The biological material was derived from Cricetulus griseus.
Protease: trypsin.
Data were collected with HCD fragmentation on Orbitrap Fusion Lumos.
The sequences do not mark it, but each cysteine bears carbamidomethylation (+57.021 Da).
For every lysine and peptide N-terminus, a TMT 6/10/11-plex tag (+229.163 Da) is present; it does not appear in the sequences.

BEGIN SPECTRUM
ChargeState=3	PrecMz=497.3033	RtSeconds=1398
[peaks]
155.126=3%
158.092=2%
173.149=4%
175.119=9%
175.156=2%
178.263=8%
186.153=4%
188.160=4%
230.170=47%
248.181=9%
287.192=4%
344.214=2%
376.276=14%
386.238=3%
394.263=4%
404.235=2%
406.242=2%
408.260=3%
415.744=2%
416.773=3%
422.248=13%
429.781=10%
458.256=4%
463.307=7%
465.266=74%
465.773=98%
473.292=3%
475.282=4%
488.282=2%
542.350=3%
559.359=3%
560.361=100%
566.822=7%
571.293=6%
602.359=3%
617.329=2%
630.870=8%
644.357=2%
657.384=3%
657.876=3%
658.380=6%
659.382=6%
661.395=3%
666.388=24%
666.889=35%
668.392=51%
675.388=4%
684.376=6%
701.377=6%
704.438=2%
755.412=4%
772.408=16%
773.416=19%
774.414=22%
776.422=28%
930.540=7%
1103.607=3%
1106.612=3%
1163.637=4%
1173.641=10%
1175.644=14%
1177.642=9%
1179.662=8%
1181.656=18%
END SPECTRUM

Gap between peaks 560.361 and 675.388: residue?
Observed 115.027, residue mass 115.027, matched to aspartate (D).

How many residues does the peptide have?
It has 8 residues.

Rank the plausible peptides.
GGNKDPSK (almost certain)

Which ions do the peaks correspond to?
376.276 = y1; 463.307 = y2; 560.361 = y3; 675.388 = y4; 602.359 = y7^2+; 287.192 = b1; 344.214 = b2; 458.256 = b3; 408.260 = b4^2+; 930.540 = b5; 465.773 = b5^2+; 542.350 = y3-H2O; 644.357 = internal GNKD; 230.170 = whole tag

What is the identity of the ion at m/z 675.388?
The peak at m/z 675.388 comes from y4, that is, the last 4 residues (DPSK), charge 1+.

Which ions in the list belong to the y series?
y1, y2, y3, y4 and y7.

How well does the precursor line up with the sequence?
Calc. m/z 497.3029, error +0.8 ppm.